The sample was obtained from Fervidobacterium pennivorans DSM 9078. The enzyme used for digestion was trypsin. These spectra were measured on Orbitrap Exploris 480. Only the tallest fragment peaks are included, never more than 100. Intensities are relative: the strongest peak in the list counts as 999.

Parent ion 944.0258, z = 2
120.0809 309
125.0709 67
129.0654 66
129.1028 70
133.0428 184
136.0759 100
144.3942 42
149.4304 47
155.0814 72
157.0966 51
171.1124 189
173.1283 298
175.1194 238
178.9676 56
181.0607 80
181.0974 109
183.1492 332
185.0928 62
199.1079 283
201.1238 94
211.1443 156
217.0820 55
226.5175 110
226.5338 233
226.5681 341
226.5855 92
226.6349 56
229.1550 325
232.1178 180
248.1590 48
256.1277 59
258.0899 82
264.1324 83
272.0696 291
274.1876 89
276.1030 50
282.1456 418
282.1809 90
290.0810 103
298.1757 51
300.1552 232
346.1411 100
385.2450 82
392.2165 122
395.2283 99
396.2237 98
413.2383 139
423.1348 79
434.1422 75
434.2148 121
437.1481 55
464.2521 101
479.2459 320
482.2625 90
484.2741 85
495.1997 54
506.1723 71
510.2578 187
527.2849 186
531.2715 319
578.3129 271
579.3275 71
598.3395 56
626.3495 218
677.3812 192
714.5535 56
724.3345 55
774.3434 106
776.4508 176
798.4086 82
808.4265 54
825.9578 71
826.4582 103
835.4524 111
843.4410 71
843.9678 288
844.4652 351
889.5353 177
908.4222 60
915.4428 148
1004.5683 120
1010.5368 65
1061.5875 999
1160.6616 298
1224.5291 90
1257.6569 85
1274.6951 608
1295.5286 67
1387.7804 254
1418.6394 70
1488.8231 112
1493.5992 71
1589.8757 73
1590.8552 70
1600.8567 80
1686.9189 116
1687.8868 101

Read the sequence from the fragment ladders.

Neutral precursor mass: 1886.037 Da, from m/z 944.0258 at charge 2+.

From the C-terminus, the y series, with water plus one proton (19.018) as its origin:
y2 248.1590: +229.1412 = a gap, perhaps K + T
y4 392.2165: +144.0575 = a gap, perhaps G + S
y5 479.2459: +87.0294 = S
y6 578.3129: +99.0670 = V
y7 677.3812: +99.0683 = V
y8 776.4508: +99.0696 = V
y9 889.5353: +113.0845 = L/I
y10 1004.5683: +115.0330 = D
y11 1061.5875: +57.0192 = G
y12 1160.6616: +99.0741 = V
y13 1274.6951: +114.0335 = N
y14 1387.7804: +113.0853 = L/I
y15 1488.8231: +101.0427 = T
y16 1589.8757: +101.0526 = T
y17 1686.9189: +97.0432 = P
MH+ minus the last y ion: 200.13 = a gap, perhaps L/I + S, or T + V

b ions: N-terminus first, starting mass one proton (1.007):
b2 201.1238: +200.1165 = a gap, perhaps L/I + S, or T + V
b3 298.1757: +97.0519 = P
b 826.4582: +528.2825 = a gap, left open

The steps fix <gap 200.1165>PTTLNVGDLVVVS<gap 144.0575><gap 229.1412>, where a mass stands for residues that they leave open. Read L as L or I.

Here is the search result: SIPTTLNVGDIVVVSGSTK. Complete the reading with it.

200.1165 = SI (calculated 200.116)
144.0575 = GS (calculated 144.053)
229.1412 = TK (calculated 229.143)
The whole peptide comes to 1886.036 Da, against 1886.037 measured.

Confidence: 99%
Fragment assignments: 1061.5875 y11; 1274.6951 y13; 282.1456 internal PTT-H2O; 844.4652 y17^2 iso1; 479.2459 y5; 1160.6616 y12; 173.1283 a2; 843.9678 y17^2; 578.3129 y6; 1387.7804 y14; 300.1552 internal PTT; 626.3495 internal PTTLNV; 677.3812 y7; 527.2849 internal PTTLN; 889.5353 y9; 776.4508 y8; 413.2383 internal IPTT; 392.2165 y4; 1004.5683 y10; 1686.9189 y17; 1488.8231 y15; 835.4524 y17-NH3^2; 826.4582 b8; 201.1238 b2; 482.2625 b5-H2O; 1257.6569 y13-NH3; 385.2450 internal VVVS; 1589.8757 y16; 129.1028 y1-H2O; 298.1757 b3; 248.1590 y2